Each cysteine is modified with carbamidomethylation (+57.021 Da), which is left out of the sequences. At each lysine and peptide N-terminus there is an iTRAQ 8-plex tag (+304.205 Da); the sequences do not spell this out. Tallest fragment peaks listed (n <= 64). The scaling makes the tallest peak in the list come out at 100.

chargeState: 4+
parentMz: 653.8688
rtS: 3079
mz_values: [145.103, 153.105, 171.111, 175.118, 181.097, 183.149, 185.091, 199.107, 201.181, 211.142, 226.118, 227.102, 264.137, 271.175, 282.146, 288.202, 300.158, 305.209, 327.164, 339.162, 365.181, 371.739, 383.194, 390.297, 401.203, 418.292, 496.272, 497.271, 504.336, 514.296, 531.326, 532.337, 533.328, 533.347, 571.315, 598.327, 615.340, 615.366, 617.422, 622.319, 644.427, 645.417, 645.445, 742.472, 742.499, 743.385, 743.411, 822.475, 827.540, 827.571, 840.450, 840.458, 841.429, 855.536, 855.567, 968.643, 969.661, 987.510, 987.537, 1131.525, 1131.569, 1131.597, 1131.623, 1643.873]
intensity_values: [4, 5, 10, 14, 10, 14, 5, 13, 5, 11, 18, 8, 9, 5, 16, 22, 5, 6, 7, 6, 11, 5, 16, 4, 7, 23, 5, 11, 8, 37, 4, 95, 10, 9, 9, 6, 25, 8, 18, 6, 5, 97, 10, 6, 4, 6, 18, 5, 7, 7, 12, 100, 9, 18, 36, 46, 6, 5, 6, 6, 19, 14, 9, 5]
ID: LNLPILPTTTIGSFPQTPELR [confident, 99%]
Formula: C113[13C]7H198N29[15N]O34
Error: -16.5 ppm
Share of listed intensity explained: 72%
Peak assignments:
* 175.118 = y1
* 288.202 = y2
* 514.296 = y4
* 615.340 = y5
* 743.411 = y6
* 840.458 = y7
* 987.537 = y8
* 1131.569 = y10
* 418.292 = b1
* 532.337 = b2
* 645.417 = b3
* 742.472 = b4
* 855.567 = b5
* 968.643 = b6
* 271.175 = y2-NH3
* 497.271 = y4-NH3
* 598.327 = y5-NH3
* 390.297 = a1
* 504.336 = a2
* 617.422 = a3
* 171.111 = int(IG)
* 181.097 = int(PT-H2O)
* 183.149 = int(LP-CO)
* 199.107 = int(PT)
* 211.142 = int(LP)
* 226.118 = int(PQ)
* 227.102 = int(PE)
* 327.164 = int(PQT)
* 401.203 = int(PTTT)
* 305.209 = cleaved tag

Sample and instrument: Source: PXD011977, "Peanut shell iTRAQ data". In terms of species, the sample is from Arachis hypogaea. Recorded for this sample: run type: fraction series; material: shell; extract: high-pH reversed-phase peptide fraction; itraq channels: mixed treatment conditions. Protease: trypsin. Acquisition was done on TripleTOF 5600.